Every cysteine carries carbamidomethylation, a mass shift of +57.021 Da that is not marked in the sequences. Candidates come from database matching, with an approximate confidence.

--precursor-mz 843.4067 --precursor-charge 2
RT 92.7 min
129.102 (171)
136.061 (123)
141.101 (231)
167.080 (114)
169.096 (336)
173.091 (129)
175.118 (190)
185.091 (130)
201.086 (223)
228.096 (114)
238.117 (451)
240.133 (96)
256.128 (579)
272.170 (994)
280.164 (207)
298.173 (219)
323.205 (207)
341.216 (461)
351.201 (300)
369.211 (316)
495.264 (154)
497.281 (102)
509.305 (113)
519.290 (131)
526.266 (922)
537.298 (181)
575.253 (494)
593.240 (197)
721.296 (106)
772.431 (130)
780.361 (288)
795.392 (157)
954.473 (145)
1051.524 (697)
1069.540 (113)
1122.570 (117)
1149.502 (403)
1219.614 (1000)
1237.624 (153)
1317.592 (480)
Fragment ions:
y1: 175.118
y2: 272.170
y5: 593.240
y7: 721.296
y11: 1149.502
y11++: 575.253
y13: 1317.592
b2: 169.096
b3: 256.128
b4: 369.211
b6: 537.298
y5-H3PO4: 495.264
y10-H3PO4: 954.473
y11-H3PO4: 1051.524
y11-H3PO4++: 526.266
y12-H3PO4: 1122.570
y13-H3PO4: 1219.614
b3-H2O: 238.117
b4-H2O: 351.201
b6-H2O: 519.290
a2: 141.101
a4: 341.216
a6: 509.305
int. PS-H2O: 167.080
int. PS: 185.091
int. PSL-H2O: 280.164
int. PSL: 298.173
ID: APSLPAPPYAGAPGS[+79.9663]PR
ID confidence: secure
Modified residues: phosphorylation on S15; Molecular formula: C73H113N20O24P; Error: +0.8 ppm; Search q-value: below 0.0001; Organism: Macaca mulatta

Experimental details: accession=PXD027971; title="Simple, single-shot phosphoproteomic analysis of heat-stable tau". The study covers Macaca mulatta and Rattus norvegicus. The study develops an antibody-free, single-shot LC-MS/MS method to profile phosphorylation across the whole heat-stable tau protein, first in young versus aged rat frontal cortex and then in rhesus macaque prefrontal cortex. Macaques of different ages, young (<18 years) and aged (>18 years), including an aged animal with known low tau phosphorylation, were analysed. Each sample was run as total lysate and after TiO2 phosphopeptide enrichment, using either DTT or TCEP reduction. Experimental condition: material: dorsolateral prefrontal cortex; time: 25.3 years of age; age group: aged; extract: heat-stable fraction, TiO2 phosphopeptide enrichment. Proteolysis: trypsin. Analysis was carried out on Q Exactive.